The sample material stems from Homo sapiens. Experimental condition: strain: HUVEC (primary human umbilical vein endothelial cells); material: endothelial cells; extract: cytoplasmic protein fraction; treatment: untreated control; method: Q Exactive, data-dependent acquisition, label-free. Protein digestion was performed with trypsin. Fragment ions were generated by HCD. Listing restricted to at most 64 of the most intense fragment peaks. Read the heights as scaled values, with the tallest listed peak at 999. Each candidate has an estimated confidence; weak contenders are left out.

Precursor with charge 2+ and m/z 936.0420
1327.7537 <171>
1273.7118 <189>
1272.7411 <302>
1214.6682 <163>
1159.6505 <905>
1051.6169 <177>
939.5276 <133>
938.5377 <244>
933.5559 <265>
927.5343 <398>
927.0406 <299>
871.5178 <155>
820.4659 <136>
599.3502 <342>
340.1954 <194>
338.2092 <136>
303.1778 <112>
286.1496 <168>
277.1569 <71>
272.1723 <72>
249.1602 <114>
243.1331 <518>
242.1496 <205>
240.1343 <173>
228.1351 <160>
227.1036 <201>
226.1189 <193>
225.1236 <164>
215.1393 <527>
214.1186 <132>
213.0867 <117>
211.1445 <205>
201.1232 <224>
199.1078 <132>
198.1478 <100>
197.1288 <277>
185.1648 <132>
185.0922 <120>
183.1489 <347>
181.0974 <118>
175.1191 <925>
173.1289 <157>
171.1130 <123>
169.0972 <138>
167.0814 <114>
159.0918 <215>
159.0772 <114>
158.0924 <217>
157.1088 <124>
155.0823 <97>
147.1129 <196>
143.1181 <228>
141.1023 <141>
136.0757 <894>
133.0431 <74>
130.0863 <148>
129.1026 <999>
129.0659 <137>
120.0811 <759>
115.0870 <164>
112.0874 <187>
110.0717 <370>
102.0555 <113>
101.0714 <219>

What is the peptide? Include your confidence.
ELISRLPEIYIQLQR - 0.99

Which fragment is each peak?
175.1191,y1
303.1778,y2
820.4659,y6
933.5559,y7
1159.6505,y9
1272.7411,y10
871.5178,y14++
243.1331,b2
599.3502,b5
938.5377,b8
1051.6169,b9
1214.6682,b10
1327.7537,b11
157.1088,y1-H2O
158.0924,y1-NH3
286.1496,y2-NH3
225.1236,b2-H2O
338.2092,b3-H2O
102.0555,a1
215.1393,a2
927.0406,precursor-H2O++
927.5343,precursor-NH3++
173.1289,int IS-CO
183.1489,int LP-CO
199.1078,int PE-CO
201.1232,int IS
211.1445,int LP
227.1036,int PE
242.1496,int IQ
249.1602,int IY-CO
277.1569,int IY
101.0714,Imm-Q
112.0874,Imm-R-NH3
136.0757,Imm-Y

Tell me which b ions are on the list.
b2, b5, b8, b9, b10 and b11.

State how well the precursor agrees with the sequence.
The computed m/z is 936.0411; the error is therefore +1.0 ppm.